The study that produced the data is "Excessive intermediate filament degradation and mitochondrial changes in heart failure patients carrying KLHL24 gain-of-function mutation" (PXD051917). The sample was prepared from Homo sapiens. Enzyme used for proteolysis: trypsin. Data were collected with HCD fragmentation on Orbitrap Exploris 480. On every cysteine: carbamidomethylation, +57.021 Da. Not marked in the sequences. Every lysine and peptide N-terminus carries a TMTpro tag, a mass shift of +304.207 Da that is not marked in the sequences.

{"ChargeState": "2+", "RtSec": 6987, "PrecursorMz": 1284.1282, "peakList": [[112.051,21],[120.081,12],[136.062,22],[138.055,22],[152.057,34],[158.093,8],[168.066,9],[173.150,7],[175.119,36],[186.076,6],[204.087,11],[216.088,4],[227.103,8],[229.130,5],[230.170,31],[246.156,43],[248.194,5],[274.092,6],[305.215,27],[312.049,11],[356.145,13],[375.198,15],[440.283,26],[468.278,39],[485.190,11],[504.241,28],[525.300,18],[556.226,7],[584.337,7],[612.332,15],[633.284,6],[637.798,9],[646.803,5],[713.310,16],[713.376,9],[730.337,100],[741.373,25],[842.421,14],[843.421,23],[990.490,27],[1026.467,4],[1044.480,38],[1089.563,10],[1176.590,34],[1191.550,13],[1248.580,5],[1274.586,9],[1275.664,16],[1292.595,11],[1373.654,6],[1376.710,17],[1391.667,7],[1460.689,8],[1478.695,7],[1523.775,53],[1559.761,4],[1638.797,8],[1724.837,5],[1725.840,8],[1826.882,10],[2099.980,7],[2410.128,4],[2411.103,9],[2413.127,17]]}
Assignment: YGSETSDFTVSVFIPEEEAR, probability 99%
Molecular formula: C108[13C]7H172N24[15N]2O40
Monoisotopic mass: 2566.2400 Da
Precursor error: +0.7 ppm
Matched intensity: 77%
Bonds covered: 19 of 19
Protein: Myomesin-1 (MYOM1, P52179)
Residues: 1652-1671
Precursor neutral mass: 2566.242 Da
Stretches of unproven order: none
Peak labels: 175.119 y1; 246.156 y2; 375.198 y3; 504.241 y4; 633.284 y5; 730.337 y6; 843.421 y7; 990.490 y8; 1089.563 y9; 1176.590 y10; 1275.664 y11; 1376.710 y12; 1523.775 y13; 1638.797 y14; 1725.840 y15; 1826.882 y16; 2099.980 y19; 468.278 b1; 525.300 b2; 612.332 b3; 741.373 b4; 842.421 b5; 1044.480 b7; 1191.550 b8; 1292.595 b9; 1391.667 b10; 1478.695 b11; 1724.837 b13; 158.093 y1-NH3; 229.130 y2-NH3; 713.310 y6-NH3; 1026.467 b7-H2O; 1274.586 b9-H2O; 1373.654 b10-H2O; 1460.689 b11-H2O; 1559.761 b12-H2O; 440.283 a1; 584.337 a3; 713.376 a4; 227.103 internal PE; 356.145 internal PEE; 485.190 internal PEEE; 556.226 internal PEEEA; 120.081 immonium F; 305.215 tag ion